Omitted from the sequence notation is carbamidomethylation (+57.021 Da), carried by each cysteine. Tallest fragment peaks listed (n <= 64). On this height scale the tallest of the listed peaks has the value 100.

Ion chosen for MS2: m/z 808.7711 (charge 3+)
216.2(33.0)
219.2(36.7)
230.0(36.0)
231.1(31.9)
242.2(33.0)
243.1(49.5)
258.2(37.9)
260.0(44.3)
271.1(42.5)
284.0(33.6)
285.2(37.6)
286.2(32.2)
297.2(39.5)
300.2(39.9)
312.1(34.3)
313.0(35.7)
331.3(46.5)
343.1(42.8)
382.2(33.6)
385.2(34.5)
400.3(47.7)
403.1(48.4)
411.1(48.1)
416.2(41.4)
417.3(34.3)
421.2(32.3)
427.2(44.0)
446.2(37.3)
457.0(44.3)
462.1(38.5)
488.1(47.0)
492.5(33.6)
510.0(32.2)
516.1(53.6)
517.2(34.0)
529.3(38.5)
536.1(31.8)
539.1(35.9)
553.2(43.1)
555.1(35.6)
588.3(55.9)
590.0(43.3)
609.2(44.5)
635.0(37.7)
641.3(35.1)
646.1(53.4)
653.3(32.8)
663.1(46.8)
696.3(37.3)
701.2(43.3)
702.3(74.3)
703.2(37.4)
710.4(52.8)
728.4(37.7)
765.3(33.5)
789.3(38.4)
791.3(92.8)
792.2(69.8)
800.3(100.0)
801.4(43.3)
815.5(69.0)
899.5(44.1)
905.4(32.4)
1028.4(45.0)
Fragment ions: {"243.1": "a3", "271.1": "b3", "331.3": "y3", "588.3": "y5", "641.3": "b7", "702.3": "y7", "703.2": "y7 iso1", "728.4": "b8", "815.5": "y8"}
Best candidate: AAQAADISIAALGNDAGVIGGAWIAK (prob. 0.90)
Modifications: none | Elemental formula: C107H174N30O34 | Precursor error: +4.4 ppm | Explained intensity: 16% | Protein's organism: Bacillus subtilis | Precursor neutral mass: 2423.291 Da | Residues whose order the peaks leave open: A1-Q3, A4-I7, I9-V18, A22-W23, I24-K26

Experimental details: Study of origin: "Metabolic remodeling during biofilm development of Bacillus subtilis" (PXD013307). This sample is of Bacillus subtilis subsp. subtilis NCIB 3610 = ATCC 6051 = DSM 10 origin. Experimental condition: strain: NCIB 3610; material: pellicle biofilm cells; time: 32 h. Protein digestion was performed with trypsin. The technique used to fragment the peptides was HCD. MS2 resolution: low (0.5 m/z tolerance).